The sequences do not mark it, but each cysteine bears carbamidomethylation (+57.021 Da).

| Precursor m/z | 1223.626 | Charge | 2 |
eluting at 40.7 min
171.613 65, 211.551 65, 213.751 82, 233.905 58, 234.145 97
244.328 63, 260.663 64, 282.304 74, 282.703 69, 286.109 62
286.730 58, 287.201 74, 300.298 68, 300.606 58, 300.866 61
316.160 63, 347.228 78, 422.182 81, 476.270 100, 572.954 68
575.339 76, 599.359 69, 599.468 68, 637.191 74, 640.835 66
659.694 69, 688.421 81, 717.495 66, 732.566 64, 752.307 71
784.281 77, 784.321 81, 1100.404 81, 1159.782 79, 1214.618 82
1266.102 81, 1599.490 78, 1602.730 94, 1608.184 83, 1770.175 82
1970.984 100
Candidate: VLFGEEEEQRQQEGVIVELSK - 0.90
Modified residues: none | Molecular formula: C106H172N28O38 | Calculated monoisotopic mass: 2445.2387 Da | Explained intensity: 23% | Bonds covered: 6 of 20 | Observed mass: 2445.237 Da
Ions assigned: y2 (234.145); y3 (347.228); y4 (476.270); y5 (575.339); y6 (688.421); p-H2O^2 (1214.618); b13 (1602.730); b17 (1970.984)

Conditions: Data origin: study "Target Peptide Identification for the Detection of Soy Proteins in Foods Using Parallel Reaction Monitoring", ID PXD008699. The sample analysed here came from Glycine max. Recorded for this sample: material: seed (soy ingredient); extract: Tris-HCl urea DTT PVPP buffer, tryptic digest. Digestion was done with trypsin. Acquisition: HCD on Q Exactive.